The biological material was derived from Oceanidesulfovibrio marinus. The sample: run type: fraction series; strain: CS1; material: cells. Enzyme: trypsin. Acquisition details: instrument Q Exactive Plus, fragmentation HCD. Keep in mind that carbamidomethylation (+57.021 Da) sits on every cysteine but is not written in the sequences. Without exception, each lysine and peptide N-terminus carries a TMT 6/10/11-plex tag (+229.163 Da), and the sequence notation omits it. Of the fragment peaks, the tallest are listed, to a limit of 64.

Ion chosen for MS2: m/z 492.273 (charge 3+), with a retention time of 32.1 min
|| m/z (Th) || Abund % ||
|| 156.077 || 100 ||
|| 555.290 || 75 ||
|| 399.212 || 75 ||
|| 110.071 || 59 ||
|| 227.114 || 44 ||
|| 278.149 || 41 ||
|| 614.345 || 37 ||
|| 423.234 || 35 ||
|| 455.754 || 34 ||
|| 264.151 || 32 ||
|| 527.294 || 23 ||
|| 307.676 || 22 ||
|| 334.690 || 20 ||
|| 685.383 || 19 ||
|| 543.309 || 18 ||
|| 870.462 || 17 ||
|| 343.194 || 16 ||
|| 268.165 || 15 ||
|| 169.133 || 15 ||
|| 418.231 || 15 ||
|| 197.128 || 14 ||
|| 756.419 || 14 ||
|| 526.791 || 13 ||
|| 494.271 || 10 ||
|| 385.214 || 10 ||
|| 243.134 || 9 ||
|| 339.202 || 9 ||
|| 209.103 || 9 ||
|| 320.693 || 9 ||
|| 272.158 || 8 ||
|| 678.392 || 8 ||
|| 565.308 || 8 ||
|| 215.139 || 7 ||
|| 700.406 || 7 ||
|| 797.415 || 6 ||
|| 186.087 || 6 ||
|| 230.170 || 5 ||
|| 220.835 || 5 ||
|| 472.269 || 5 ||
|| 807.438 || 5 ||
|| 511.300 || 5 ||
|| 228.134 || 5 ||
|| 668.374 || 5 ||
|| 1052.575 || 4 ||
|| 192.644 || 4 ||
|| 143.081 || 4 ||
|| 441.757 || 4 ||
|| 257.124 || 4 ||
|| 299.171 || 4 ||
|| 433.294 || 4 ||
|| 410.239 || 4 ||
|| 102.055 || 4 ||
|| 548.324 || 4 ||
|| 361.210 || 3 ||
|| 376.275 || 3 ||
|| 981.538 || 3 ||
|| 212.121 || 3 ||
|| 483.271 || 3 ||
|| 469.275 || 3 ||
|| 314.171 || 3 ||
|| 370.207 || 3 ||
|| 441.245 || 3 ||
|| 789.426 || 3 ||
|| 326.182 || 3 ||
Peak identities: 156.077 y1 +H | 227.114 y2 +A | 326.182 y3 +V | 423.234 y4 +P | 212.121 y4²⁺ | 494.271 y5 +A | 565.308 y6 +A | 678.392 y7 +L | 807.438 y8 +E | 361.210 b1 +M | 418.231 b2 +G | 555.290 b3 +H | 278.149 b3²⁺ | 668.374 b4 +I | 334.690 b4²⁺ | 797.415 b5 +E | 399.212 b5²⁺ | 455.754 b6²⁺ +L | 981.538 b7 +A | 1052.575 b8 +A | 526.791 b8²⁺ | 209.103 y2-H2O | 789.426 y8-H2O | 527.294 a3 | 143.081 int. AA | 169.133 int. PV-CO | 197.128 int. PV | 215.139 int. IE-CO | 243.134 int. IE | 268.165 int. APV | 314.171 int. ELA | 339.202 int. AAPV | 102.055 immonium E | 110.071 immonium H | 230.170 cleaved tag
Likeliest peptide: MGHIELAAPVAH - confident
Chemical formula: C63[13C]4H108N17[15N]O17S | Monoisotopic mass: 1473.7965 Da | Intensity explained: 71% | Bond coverage: 11 of 11 | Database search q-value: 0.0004 | Measured neutral mass: 1473.797 Da